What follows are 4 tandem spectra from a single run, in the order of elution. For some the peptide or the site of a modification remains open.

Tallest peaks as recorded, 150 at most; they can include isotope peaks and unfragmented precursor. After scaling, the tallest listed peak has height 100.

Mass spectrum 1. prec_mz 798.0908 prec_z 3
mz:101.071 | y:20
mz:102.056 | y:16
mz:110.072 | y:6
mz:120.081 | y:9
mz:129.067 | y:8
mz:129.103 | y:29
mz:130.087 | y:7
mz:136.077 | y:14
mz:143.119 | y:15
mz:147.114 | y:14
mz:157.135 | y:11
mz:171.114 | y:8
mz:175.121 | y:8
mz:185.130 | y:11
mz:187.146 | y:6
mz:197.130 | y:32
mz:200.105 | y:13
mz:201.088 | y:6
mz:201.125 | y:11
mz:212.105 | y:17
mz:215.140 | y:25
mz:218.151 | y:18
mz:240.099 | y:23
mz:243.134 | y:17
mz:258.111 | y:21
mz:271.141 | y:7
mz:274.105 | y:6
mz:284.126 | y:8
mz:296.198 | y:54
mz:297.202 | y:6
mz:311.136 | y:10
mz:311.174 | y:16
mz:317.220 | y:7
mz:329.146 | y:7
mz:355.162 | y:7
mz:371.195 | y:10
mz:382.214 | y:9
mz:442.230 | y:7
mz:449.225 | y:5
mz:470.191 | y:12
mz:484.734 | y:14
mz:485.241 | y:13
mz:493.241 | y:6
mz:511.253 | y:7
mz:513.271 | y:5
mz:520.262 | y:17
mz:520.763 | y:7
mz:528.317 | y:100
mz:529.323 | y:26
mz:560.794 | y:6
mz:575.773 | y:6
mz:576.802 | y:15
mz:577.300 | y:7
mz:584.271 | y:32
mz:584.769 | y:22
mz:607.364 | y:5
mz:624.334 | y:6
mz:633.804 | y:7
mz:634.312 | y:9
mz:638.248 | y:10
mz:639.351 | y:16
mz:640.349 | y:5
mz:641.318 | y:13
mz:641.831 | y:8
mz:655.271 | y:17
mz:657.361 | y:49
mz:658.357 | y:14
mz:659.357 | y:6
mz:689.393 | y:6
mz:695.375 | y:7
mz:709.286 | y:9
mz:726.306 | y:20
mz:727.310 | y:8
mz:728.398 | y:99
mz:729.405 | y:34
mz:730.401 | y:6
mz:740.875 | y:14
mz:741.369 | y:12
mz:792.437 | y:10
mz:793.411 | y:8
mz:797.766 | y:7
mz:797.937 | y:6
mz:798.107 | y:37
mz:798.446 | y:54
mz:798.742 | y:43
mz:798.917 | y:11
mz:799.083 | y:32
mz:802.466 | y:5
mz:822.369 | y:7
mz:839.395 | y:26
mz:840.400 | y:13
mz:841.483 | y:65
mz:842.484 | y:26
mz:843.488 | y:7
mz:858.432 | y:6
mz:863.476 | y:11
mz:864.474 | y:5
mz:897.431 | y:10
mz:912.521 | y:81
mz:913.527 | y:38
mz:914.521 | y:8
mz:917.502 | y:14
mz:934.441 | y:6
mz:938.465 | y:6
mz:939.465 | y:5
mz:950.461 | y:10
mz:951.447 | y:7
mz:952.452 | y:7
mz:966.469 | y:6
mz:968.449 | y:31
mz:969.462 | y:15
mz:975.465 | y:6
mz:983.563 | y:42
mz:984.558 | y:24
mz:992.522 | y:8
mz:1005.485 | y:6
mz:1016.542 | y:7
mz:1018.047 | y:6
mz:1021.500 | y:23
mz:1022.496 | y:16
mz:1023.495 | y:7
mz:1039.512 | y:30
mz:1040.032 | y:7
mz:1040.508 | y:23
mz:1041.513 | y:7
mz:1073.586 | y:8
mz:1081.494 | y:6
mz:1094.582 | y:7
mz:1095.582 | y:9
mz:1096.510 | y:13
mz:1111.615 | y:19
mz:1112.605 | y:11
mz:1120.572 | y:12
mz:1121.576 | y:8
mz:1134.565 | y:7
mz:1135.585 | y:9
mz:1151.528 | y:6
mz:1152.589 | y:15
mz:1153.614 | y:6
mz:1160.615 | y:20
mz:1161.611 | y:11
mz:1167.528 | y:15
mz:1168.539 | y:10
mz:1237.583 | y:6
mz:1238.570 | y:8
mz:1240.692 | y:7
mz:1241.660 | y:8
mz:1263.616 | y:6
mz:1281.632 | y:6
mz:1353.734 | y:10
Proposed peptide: LTVPADADNAALEQAALAEPNVAK
Chance of being right: 99%
Precursor error: +9.4 ppm | Explained intensity: 57% | Protein: Leucine--tRNA ligase (leuS, A0A4P6HP58) | Measured neutral mass: 2391.251 Da
Matched peaks: 101.071 is immonium Q | 102.056 is immonium E | 129.103 is y1-H2O | 130.087 is y1-NH3 | 143.119 is VA-CO internal | 147.114 is y1 | 157.135 is AL-CO internal | 171.114 is VA internal | 185.130 is AL internal | 187.146 is a2 | 197.130 is b2-H2O | 200.105 is QA internal | 201.088 is AE internal | 201.125 is y2-NH3 | 212.105 is PN internal | 215.140 is b2 | 218.151 is y2 | 240.099 is EQ-H2O internal | 243.134 is LE internal | 258.111 is EQ internal | 271.141 is QAA internal | 284.126 is PAD internal | 296.198 is b3-H2O | 297.202 is b3-H2O 13C | 311.136 is EQA-H2O internal | 311.174 is PNV internal | 317.220 is y3 | 329.146 is EQA internal | 355.162 is PADA internal | 371.195 is LEQ internal | 442.230 is ALEQ internal | 470.191 is PADAD internal | 528.317 is y5 | 529.323 is y5 13C | 639.351 is y6-H2O | 640.349 is y6-H2O 13C | 657.361 is y6 | 728.398 is y7 | 729.405 is y7 13C | 841.483 is y8 | 842.484 is y8 13C | 843.488 is y8 13C2 | 897.431 is b9 | 912.521 is y9 | 913.527 is y9 13C | 950.461 is b10-H2O | 951.447 is b10-NH3 | 952.452 is b10-NH3 13C | 983.563 is y10 | 984.558 is y10 13C | 1021.500 is b11-H2O | 1022.496 is b11-H2O 13C | 1023.495 is b11-H2O 13C2 | 1039.512 is b11 | 1040.032 is y21(2+) | 1040.508 is b11 13C | 1041.513 is b11 13C2 | 1094.582 is y11-NH3 | 1111.615 is y11 | 1135.585 is b12-NH3 | 1152.589 is b12 | 1263.616 is b13-H2O | 1281.632 is b13 | 1353.734 is y13
Likely interfering peptide: VLHSAVANAEQISGVDIDNLTVK/3 at m/z 798.43, with 607.364 is b6 | 792.437 is b8 | 802.466 is y7 | 863.476 is b9 | 917.502 is y8 | 992.522 is b10 | 1073.586 is y10 | 1160.615 is y11

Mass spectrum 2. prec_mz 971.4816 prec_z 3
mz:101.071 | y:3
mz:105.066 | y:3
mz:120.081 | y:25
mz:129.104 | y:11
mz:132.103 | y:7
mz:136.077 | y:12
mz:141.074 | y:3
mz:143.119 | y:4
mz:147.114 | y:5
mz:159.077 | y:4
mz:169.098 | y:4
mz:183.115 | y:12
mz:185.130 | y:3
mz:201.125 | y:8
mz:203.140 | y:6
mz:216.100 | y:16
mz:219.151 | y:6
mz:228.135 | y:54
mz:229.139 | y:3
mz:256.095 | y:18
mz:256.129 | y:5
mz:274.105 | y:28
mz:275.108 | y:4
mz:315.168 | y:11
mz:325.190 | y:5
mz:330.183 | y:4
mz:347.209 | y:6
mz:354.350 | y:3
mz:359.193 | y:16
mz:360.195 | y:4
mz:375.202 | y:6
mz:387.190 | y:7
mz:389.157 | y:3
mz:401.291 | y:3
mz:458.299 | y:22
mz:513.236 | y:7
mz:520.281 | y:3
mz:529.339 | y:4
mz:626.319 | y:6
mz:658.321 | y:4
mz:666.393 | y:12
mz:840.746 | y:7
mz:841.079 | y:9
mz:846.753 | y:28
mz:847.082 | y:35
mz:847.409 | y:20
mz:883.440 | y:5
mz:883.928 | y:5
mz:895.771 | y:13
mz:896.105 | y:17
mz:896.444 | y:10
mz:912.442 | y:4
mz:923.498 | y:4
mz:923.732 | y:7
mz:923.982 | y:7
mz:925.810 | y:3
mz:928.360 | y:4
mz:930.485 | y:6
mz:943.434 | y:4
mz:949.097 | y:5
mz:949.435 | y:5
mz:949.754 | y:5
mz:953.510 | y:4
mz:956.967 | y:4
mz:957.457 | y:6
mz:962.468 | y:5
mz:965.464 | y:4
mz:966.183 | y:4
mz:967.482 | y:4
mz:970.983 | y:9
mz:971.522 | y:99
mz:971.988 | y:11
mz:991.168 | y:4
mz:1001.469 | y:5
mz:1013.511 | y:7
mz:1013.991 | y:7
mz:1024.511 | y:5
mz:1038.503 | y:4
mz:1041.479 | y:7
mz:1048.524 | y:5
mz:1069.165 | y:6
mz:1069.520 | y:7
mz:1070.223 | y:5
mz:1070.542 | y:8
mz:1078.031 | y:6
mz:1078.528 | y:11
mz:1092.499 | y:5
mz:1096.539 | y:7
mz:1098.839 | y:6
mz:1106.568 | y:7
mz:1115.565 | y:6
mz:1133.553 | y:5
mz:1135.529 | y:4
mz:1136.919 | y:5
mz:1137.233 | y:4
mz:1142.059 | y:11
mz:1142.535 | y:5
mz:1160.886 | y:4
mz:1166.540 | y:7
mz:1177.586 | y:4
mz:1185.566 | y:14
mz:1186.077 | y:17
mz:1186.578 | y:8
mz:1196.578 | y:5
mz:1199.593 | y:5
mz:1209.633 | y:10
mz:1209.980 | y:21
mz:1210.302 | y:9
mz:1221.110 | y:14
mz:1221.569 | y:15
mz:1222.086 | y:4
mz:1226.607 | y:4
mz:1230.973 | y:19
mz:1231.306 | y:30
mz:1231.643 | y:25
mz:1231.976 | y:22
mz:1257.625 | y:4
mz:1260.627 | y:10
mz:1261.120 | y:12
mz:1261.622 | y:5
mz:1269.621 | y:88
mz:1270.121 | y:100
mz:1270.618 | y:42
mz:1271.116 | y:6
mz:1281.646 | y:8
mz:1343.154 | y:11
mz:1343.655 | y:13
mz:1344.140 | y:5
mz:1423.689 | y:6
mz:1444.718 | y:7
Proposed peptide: GAVFPASQELFSYAYGKEGEDHAPTLK
Chance of being right: 99%
Precursor error: +6.9 ppm | Explained intensity: 48% | Protein: Hydrogenase (C3Y92_00580, A0A4P6HFE0) | Measured neutral mass: 2911.423 Da
Matched peaks: 101.071 is a2 | 120.081 is immonium F | 129.104 is y1-H2O | 136.077 is immonium Y | 147.114 is y1 | 159.077 is AS internal | 169.098 is PA internal | 216.100 is SQ internal | 228.135 is b3 | 229.139 is b3 13C | 256.129 is PAS internal | 315.168 is GKE internal | 325.190 is y6-NH3(2+) | 347.209 is a4 | 375.202 is b4 | 458.299 is y4 | 513.236 is PASQE internal | 529.339 is y5 | 626.319 is PASQEL internal | 666.393 is y6 | 883.440 is y16(2+) | 895.771 is y24(3+) | 896.105 is y24(3+) 13C | 896.444 is y24(3+) 13C2 | 956.967 is y17(2+) | 965.464 is parent-H2O(3+) | 967.482 is y9 | 1013.511 is y18(2+) | 1069.520 is y19-NH3(2+) | 1078.031 is y19(2+) | 1078.528 is y10-H2O | 1096.539 is y10 | 1133.553 is y20-NH3(2+) | 1142.059 is y20(2+) | 1185.566 is y21(2+) | 1186.077 is y21(2+) 13C | 1186.578 is y21(2+) 13C2 | 1221.110 is y22(2+) | 1260.627 is y23-H2O(2+) | 1261.120 is y23-H2O(2+) 13C | 1261.622 is y23-H2O(2+) 13C2 | 1269.621 is y23(2+) | 1270.121 is y23(2+) 13C | 1270.618 is y23(2+) 13C2 | 1271.116 is y23(2+) 13C3 | 1281.646 is y12 | 1343.154 is y24(2+) | 1343.655 is y24(2+) 13C | 1444.718 is y13

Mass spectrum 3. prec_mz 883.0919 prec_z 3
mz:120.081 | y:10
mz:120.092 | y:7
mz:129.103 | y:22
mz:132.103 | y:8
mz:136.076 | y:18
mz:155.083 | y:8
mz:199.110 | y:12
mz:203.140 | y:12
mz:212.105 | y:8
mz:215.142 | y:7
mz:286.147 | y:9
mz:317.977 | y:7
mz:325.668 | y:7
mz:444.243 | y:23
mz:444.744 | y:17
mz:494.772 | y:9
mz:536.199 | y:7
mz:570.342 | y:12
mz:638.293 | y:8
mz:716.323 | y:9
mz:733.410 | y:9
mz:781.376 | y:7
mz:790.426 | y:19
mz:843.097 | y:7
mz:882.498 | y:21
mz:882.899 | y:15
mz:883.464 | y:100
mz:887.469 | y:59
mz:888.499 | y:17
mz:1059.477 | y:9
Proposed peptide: GVEPWRIDFEDDEATPGYGAPVAR
Chance of being right: 60%
Measured neutral mass: 2646.254 Da
Matched peaks: 120.081 is immonium F | 129.103 is a2 | 136.076 is immonium Y | 155.083 is PG internal | 199.110 is TP internal | 286.147 is b3 | 444.243 is y9(2+) | 444.744 is y9(2+) 13C | 494.772 is y10(2+) | 570.342 is y6 | 733.410 is y7 | 790.426 is y8 | 887.469 is y9 | 1059.477 is b19-NH3(2+)

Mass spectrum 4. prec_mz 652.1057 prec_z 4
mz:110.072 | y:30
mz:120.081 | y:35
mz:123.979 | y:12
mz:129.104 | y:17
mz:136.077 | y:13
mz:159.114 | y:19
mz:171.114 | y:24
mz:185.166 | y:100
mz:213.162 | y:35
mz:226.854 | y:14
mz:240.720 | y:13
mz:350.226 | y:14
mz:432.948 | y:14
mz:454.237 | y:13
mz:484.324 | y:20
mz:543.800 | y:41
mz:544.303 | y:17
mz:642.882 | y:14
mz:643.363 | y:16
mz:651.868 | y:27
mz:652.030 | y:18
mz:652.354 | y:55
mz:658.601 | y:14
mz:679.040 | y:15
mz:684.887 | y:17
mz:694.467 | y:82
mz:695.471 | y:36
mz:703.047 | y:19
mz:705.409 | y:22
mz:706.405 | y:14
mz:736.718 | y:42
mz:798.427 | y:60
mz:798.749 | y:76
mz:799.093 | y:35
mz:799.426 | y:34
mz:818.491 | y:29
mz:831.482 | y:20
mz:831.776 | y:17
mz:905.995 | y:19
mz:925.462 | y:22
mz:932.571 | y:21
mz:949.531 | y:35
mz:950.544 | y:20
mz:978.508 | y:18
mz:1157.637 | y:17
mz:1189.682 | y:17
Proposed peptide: IVSVTASHNDLTPLAHMLAQALFR
Chance of being right: 90%
Precursor error: +3.5 ppm | Explained intensity: 36% | Protein: Uncharacterized protein (C3Y92_06070, A0A4P6HLM1) | Measured neutral mass: 2604.394 Da
Matched peaks: 110.072 is immonium H | 120.081 is immonium F | 185.166 is a2 | 213.162 is b2 | 543.800 is y9(2+) | 544.303 is y9(2+) 13C | 679.040 is y18(3+) | 705.409 is y6 | 798.427 is y22(3+) | 818.491 is y7 | 905.995 is y16(2+) | 949.531 is y8 | 1157.637 is y10

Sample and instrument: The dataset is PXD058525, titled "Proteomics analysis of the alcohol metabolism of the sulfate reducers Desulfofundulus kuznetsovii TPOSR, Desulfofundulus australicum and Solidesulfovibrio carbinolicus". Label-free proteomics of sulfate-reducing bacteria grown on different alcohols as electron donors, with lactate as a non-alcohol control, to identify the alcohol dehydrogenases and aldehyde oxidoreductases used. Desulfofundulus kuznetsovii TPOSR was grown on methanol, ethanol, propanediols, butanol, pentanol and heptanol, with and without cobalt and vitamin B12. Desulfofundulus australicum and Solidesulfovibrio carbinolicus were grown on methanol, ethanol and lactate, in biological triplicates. Recorded for this sample: material: cells; genotype: wild type; treatment: electron donor: methanol; dose: 20 mM; medium: sulfate basal medium with cobalt and vitamin B12; time: mid-exponential phase. The peptides come from proteins digested with trypsin. The instrument was Orbitrap Exploris 480, and the fragmentation method was HCD.